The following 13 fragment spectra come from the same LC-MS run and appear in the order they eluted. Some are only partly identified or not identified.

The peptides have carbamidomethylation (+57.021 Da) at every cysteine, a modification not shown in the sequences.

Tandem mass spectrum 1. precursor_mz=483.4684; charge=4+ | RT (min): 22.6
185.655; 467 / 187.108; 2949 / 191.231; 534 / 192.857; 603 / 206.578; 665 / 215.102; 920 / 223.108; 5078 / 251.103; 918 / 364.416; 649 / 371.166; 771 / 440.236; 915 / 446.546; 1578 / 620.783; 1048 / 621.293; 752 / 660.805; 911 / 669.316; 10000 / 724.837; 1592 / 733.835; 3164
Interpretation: SYDVQ[+0.9840]PPRTSDEDHQR
Confidence: 65%
Peaks accounted for:
m/z 669.316: y11^2+
m/z 223.108: a2
m/z 733.835: y12^2+
m/z 187.108: internal-DV-CO
m/z 724.837: y12-H2O^2+
m/z 446.546: y11^3+
m/z 620.783: y10^2+
m/z 215.102: internal-DV
m/z 251.103: b2
m/z 440.236: y3
m/z 660.805: y11-NH3^2+

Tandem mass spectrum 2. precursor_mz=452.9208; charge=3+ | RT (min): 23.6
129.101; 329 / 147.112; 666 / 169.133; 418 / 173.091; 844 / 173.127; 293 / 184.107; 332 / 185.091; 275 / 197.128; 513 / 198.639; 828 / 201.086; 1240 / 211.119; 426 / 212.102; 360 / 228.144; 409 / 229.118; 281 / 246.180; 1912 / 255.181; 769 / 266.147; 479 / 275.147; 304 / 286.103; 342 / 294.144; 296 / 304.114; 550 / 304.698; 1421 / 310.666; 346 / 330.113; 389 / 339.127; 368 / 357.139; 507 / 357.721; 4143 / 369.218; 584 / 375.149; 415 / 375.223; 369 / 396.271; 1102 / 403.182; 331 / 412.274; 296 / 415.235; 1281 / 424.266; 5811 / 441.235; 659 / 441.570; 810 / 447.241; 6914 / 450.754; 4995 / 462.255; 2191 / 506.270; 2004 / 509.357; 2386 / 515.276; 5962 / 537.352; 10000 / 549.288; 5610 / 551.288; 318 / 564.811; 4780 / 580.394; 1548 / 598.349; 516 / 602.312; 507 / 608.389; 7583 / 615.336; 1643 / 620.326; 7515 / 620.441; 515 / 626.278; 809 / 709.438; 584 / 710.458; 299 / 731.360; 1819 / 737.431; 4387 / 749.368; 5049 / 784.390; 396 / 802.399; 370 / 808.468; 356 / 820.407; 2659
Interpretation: ARPVLAQ[+0.9840]ASSEVK
Confidence: 99%
Peaks accounted for:
m/z 537.352: b5
m/z 608.389: b6
m/z 620.326: y6
m/z 447.241: precursor-NH3^3+
m/z 424.266: b4
m/z 549.288: y5
m/z 749.368: y7
m/z 737.431: b7
m/z 820.407: y8
m/z 509.357: a5
m/z 462.255: y4
m/z 246.180: y2
m/z 731.360: y7-H2O
m/z 580.394: a6
m/z 304.698: b6^2+
m/z 201.086: internal-AQ[+0.9840]
m/z 396.271: a4
m/z 173.091: internal-AQ[+0.9840]-CO
m/z 147.112: y1
m/z 709.438: a7
m/z 369.218: b7^2+
m/z 304.114: internal-SSE
m/z 197.128: internal-PV
m/z 602.312: y6-H2O
m/z 211.119: b2-NH3
m/z 169.133: internal-PV-CO
m/z 375.149: internal-Q[+0.9840]ASS
m/z 228.144: b2
m/z 802.399: y8-H2O
m/z 375.223: y3
m/z 808.468: b8
m/z 310.666: y6^2+
m/z 286.103: internal-SSE-H2O
m/z 403.182: internal-SSEV
m/z 129.101: y1-H2O
m/z 275.147: y5^2+
m/z 229.118: internal-EV

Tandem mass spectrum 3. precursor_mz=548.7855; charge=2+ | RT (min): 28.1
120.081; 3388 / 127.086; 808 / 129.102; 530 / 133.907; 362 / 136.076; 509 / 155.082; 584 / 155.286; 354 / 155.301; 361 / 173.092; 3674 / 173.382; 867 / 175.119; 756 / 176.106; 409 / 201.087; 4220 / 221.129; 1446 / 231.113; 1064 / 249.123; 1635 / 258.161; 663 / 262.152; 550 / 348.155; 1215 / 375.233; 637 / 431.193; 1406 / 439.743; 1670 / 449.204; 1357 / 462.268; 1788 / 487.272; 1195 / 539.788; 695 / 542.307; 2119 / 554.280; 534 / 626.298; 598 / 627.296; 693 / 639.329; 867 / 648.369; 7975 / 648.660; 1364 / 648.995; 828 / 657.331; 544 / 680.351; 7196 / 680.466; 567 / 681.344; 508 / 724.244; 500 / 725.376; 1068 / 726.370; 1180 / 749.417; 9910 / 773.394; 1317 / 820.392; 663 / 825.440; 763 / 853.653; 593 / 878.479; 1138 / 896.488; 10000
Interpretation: AEFTVSSLSR
Confidence: 99%
Peaks accounted for:
m/z 896.488: y8
m/z 749.417: y7
m/z 648.369: y6
m/z 201.087: b2
m/z 173.092: a2
m/z 120.081: imm F
m/z 462.268: y4
m/z 439.743: y8-H2O^2+
m/z 249.123: internal-FT
m/z 221.129: internal-FT-CO
m/z 431.193: b4-H2O
m/z 449.204: b4
m/z 348.155: b3
m/z 878.479: y8-H2O
m/z 231.113: internal-FT-H2O
m/z 175.119: y1
m/z 375.233: y3
m/z 262.152: y2

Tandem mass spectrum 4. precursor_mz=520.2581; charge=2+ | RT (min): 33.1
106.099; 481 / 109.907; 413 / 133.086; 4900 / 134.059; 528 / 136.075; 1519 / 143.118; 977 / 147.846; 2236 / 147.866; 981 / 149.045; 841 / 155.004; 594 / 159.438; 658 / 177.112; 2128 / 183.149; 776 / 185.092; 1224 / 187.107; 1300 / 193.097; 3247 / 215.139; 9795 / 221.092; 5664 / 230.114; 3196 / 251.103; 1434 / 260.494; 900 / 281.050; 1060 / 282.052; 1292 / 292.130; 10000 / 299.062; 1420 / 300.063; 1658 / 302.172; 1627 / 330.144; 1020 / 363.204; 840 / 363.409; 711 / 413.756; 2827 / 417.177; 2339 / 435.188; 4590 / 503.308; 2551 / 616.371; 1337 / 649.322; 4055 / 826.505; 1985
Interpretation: GYAVPSYSPV
Confidence: 99%
Peaks accounted for:
m/z 292.130: b3
m/z 215.139: y2
m/z 221.092: b2
m/z 435.188: internal-PSYS
m/z 649.322: y6
m/z 193.097: a2
m/z 302.172: y3
m/z 136.075: imm Y
m/z 251.103: internal-SY
m/z 185.092: internal-PS

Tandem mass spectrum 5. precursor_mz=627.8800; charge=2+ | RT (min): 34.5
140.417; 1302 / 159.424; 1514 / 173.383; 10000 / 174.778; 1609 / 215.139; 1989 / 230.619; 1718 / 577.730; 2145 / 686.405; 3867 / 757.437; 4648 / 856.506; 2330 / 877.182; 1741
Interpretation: TIIAVAANVNLR
Confidence: 90%
Peaks accounted for:
m/z 757.437: y7
m/z 686.405: y6
m/z 856.506: y8
m/z 215.139: b2

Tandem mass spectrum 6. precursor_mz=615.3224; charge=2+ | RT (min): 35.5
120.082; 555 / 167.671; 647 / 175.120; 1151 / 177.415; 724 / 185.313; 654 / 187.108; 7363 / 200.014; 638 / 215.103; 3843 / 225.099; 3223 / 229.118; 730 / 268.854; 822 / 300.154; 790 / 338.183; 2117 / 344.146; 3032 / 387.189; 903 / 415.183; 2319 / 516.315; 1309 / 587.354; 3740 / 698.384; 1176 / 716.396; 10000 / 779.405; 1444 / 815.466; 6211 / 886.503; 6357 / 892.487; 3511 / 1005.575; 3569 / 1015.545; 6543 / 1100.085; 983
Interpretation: DVEAVEAEIVR
Confidence: 99%
Peaks accounted for:
m/z 716.396: y6
m/z 187.108: a2
m/z 1015.545: y9
m/z 886.503: y8
m/z 815.466: y7
m/z 215.103: b2
m/z 587.354: y5
m/z 344.146: b3
m/z 415.183: b4
m/z 516.315: y4
m/z 698.384: y6-H2O
m/z 175.120: y1
m/z 387.189: a4
m/z 300.154: internal-VEA
m/z 229.118: internal-VE

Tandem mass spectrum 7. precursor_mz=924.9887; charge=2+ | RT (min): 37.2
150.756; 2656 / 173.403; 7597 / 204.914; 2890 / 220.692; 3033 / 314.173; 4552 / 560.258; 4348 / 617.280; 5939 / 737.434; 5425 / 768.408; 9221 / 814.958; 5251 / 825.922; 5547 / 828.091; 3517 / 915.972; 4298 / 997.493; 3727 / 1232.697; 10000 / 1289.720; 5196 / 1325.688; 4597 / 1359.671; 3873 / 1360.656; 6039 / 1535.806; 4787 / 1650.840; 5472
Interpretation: VVDPLGRPIDGLGPIESD
Confidence: 90%
Peaks accounted for:
m/z 1232.697: b12
m/z 768.408: y15^2+
m/z 617.280: y6
m/z 825.922: y16^2+
m/z 1650.840: y16
m/z 737.434: b7
m/z 814.958: b16^2+
m/z 1289.720: b13
m/z 1535.806: y15
m/z 1325.688: y13
m/z 314.173: b3
m/z 560.258: y5
m/z 997.493: y10-H2O

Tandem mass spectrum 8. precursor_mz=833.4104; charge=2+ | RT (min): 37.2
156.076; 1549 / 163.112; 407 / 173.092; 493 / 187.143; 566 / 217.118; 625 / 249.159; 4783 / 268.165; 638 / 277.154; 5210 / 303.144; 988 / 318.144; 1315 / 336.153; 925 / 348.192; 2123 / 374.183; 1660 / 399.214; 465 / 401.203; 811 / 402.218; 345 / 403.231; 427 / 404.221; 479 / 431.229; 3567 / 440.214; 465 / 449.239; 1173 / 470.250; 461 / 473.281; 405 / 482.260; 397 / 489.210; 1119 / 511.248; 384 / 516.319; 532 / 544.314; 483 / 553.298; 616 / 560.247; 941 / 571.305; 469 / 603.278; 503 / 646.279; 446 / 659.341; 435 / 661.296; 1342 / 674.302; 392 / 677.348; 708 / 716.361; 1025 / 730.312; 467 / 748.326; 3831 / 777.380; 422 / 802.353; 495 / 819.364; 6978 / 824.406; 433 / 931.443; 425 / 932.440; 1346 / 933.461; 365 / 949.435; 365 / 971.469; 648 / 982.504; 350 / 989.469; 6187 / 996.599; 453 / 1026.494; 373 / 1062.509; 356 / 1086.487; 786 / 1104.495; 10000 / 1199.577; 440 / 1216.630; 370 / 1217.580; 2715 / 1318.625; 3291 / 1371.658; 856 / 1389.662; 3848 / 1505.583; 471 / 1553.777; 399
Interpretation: IYATIDGIASTADAFH
Confidence: 99%
Peaks accounted for:
m/z 1104.495: y11
m/z 819.364: y8
m/z 989.469: y10
m/z 277.154: b2
m/z 249.159: a2
m/z 1389.662: y14
m/z 748.326: y7
m/z 431.229: b4-H2O
m/z 1318.625: y13
m/z 1217.580: y12
m/z 348.192: b3
m/z 374.183: y3
m/z 156.076: y1
m/z 932.440: y9
m/z 661.296: y6
m/z 318.144: internal-YAT-H2O
m/z 449.239: b4
m/z 489.210: y4
m/z 716.361: b7-H2O
m/z 303.144: y2
m/z 560.247: y5
m/z 336.153: internal-YAT
m/z 1371.658: y14-H2O
m/z 401.203: internal-ATID
m/z 1086.487: y11-H2O
m/z 677.348: b6
m/z 173.092: internal-AT
m/z 544.314: b5-H2O
m/z 730.312: y7-H2O
m/z 1199.577: y12-H2O
m/z 659.341: b6-H2O
m/z 824.406: precursor-H2O^2+

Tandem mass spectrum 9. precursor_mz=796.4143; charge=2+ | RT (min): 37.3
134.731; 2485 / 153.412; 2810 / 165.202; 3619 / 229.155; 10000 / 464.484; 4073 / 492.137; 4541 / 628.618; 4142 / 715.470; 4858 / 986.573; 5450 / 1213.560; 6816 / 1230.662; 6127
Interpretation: VDFDEGDVVIGTVVK
Confidence: 60%
Peaks accounted for:
m/z 229.155: y2-NH3
m/z 1230.662: y12
m/z 986.573: y10
m/z 715.470: y7

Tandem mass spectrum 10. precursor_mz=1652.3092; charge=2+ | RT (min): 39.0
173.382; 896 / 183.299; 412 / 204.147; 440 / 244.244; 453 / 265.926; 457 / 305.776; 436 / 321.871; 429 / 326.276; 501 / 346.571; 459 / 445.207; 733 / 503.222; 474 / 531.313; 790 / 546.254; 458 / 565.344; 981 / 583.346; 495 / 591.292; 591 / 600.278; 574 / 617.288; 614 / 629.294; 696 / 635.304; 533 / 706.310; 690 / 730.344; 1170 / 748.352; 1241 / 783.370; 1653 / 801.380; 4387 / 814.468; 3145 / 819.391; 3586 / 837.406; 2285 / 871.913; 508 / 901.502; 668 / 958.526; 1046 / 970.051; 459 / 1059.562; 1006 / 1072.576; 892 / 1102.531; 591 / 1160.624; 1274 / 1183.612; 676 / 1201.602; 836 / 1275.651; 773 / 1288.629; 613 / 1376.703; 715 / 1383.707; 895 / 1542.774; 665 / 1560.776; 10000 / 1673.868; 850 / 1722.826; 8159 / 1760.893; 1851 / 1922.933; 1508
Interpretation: EMELPALAIPEAYGGAGADSITN[+0.9840]AIMVEELAR
Confidence: 35%
Other candidates: EMELPALAIPEAYGGAGADSITNAIMVEELAR at M+1 (prob. 5%)
Deamidation and a 13C precursor both add about 1 Da.
Peaks accounted for, assuming the first:
m/z 837.406: b8-H2O
m/z 1542.774: b15
m/z 600.278: b5
m/z 503.222: b4

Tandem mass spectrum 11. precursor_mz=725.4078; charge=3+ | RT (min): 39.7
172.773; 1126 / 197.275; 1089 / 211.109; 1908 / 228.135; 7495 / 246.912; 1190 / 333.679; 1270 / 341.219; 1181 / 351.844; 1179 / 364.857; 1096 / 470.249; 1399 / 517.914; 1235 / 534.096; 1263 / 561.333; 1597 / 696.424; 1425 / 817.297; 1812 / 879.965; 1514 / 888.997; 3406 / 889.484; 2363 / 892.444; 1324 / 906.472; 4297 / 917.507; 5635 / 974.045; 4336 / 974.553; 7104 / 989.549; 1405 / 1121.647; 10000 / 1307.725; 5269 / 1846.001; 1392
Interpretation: VQIGPGTTIWPNTLLLGHTR
Confidence: 90%
Peaks accounted for:
m/z 1121.647: y10
m/z 228.135: b2
m/z 974.553: y18^2+ 13C
m/z 917.507: y17^2+
m/z 1307.725: y11
m/z 974.045: y18^2+
m/z 888.997: y16^2+
m/z 211.109: b2-NH3
m/z 561.333: y10^2+
m/z 696.424: y6
m/z 470.249: y4
m/z 341.219: b3

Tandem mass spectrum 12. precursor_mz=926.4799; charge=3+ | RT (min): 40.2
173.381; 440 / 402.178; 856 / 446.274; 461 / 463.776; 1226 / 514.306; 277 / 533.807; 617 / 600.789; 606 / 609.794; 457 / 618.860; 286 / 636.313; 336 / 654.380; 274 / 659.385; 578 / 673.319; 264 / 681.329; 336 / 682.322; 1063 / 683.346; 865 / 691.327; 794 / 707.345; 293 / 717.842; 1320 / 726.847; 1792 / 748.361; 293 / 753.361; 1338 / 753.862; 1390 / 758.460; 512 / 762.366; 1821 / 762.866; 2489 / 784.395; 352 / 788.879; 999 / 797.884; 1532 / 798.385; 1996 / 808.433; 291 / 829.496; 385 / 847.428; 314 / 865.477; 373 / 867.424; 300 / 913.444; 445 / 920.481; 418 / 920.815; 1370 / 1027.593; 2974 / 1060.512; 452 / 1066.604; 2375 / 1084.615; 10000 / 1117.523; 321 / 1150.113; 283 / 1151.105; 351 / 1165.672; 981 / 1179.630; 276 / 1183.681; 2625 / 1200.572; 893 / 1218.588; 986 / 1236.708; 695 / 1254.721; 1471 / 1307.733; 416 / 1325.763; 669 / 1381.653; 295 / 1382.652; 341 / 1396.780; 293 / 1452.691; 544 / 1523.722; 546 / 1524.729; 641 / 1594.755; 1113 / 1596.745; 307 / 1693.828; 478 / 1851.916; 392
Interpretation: TYHPAITQ[+0.9840]FGTYAAAVGTPAVNVGLTR
Confidence: 98%
Peaks accounted for:
m/z 1084.615: y11
m/z 1027.593: y10
m/z 1183.681: y12
m/z 762.866: b14^2+ 13C
m/z 1066.604: y11-H2O
m/z 798.385: b15^2+ 13C
m/z 762.366: b14^2+
m/z 726.847: b13^2+
m/z 797.884: b15^2+
m/z 1254.721: y13
m/z 753.862: b14-NH3^2+
m/z 920.815: precursor-NH3^3+
m/z 753.361: b14-H2O^2+
m/z 717.842: b13-H2O^2+
m/z 463.776: y9^2+
m/z 1594.755: b15
m/z 682.322: b12-H2O^2+
m/z 788.879: b15-H2O^2+
m/z 1218.588: b11
m/z 1165.672: y12-H2O
m/z 1200.572: b11-H2O
m/z 683.346: b6
m/z 402.178: b3
m/z 691.327: b12^2+
m/z 1236.708: y13-H2O
m/z 1325.763: y14
m/z 1524.729: b14 13C
m/z 533.807: y11-H2O^2+
m/z 600.789: b11-H2O^2+
m/z 659.385: y6
m/z 1523.722: b14
m/z 1452.691: b13
m/z 758.460: y7
m/z 1693.828: b16
m/z 446.274: y4
m/z 609.794: b11^2+
m/z 1060.512: b9
m/z 913.444: b8
m/z 920.481: precursor-H2O^3+
m/z 1307.733: y14-H2O
m/z 1851.916: b18
m/z 829.496: y8
m/z 784.395: b7
m/z 1382.652: b12 13C
m/z 1117.523: b10
m/z 847.428: b16^2+
m/z 867.424: b17-NH3^2+
m/z 1381.653: b12
m/z 1396.780: y15
m/z 618.860: y13-H2O^2+
m/z 514.306: y10^2+
m/z 1179.630: y24-H2O^2+
m/z 654.380: y14-H2O^2+

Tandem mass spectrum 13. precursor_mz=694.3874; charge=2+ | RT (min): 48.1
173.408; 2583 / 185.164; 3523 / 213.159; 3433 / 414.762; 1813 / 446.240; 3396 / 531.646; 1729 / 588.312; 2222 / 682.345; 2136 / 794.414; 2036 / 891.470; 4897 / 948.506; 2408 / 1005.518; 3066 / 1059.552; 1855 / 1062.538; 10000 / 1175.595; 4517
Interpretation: LVIGGGPGGYSAAIR
Confidence: 90%
Peaks accounted for:
m/z 1062.538: y12
m/z 891.470: y9
m/z 1175.595: y13
m/z 185.164: a2
m/z 213.159: b2
m/z 446.240: y9^2+
m/z 1005.518: y11
m/z 948.506: y10
m/z 588.312: y13^2+
m/z 794.414: y8

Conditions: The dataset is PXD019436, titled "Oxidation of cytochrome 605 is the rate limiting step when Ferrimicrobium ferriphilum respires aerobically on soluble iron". The material is from Ferrimicrobium acidiphilum DSM 19497. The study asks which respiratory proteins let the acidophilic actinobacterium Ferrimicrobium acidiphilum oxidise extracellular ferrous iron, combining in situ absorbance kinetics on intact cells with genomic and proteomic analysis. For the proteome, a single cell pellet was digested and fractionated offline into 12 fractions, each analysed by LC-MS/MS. Sample details: strain: DSM 19497; material: cells. Digestion was done with trypsin. Mass spectrometer: Orbitrap Fusion. Fragmentation method: HCD.